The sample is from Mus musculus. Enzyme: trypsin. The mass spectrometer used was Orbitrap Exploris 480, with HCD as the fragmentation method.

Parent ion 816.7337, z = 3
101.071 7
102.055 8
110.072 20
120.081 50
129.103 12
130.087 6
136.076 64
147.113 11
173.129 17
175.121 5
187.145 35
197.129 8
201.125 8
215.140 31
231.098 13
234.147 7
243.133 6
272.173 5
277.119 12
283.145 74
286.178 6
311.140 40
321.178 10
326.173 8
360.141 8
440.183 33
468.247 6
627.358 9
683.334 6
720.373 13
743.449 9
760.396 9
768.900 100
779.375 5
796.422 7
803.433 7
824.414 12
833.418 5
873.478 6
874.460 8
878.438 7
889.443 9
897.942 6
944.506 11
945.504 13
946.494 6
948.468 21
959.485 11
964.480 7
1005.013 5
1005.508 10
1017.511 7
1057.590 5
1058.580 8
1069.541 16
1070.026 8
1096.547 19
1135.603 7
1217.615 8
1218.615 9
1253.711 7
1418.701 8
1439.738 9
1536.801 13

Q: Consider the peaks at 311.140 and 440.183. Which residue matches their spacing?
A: Measured gap 129.043 versus residue mass 129.043: a match to glutamate (E).

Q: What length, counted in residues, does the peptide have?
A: The peptide has 20 residues.

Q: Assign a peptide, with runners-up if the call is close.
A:
1. YFEITEEPPFVHYLNTFSSK (99%)

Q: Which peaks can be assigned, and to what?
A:
* 102.06 = E immonium
* 110.07 = H immonium
* 120.08 = F immonium
* 129.10 = y1-18
* 130.09 = y1-17
* 136.08 = Y immonium
* 147.11 = y1
* 187.15 = internal IT-28
* 197.13 = internal IT-18
* 215.14 = internal IT
* 231.10 = internal TE
* 234.15 = y2
* 243.13 = internal EI
* 277.12 = internal FE
* 283.15 = a2
* 311.14 = b2
* 321.18 = y3
* 360.14 = internal TEE
* 440.18 = b3
* 468.25 = y4
* 683.33 = y6
* 720.37 = y12^2+
* 768.90 = y13^2+
* 796.42 = y7
* 824.41 = y14-18^2+
* 833.42 = y14^2+
* 897.94 = y15^2+
* 948.47 = y16^2+
* 959.49 = y8
* 1005.01 = y17^2+
* 1005.51 = y17^2+ M+1
* 1096.55 = y9
* 1439.74 = y12
* 1536.80 = y13

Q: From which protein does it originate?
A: Coronin-6 (Coro6, Q920M5), residues 293 to 312.

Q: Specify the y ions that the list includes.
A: y1, y2, y3, y4, y6, y7, y8, y9, y12, y13, y14, y15, y16 and y17.

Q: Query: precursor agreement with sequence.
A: We calculate m/z 816.7301, so the error is +4.4 ppm.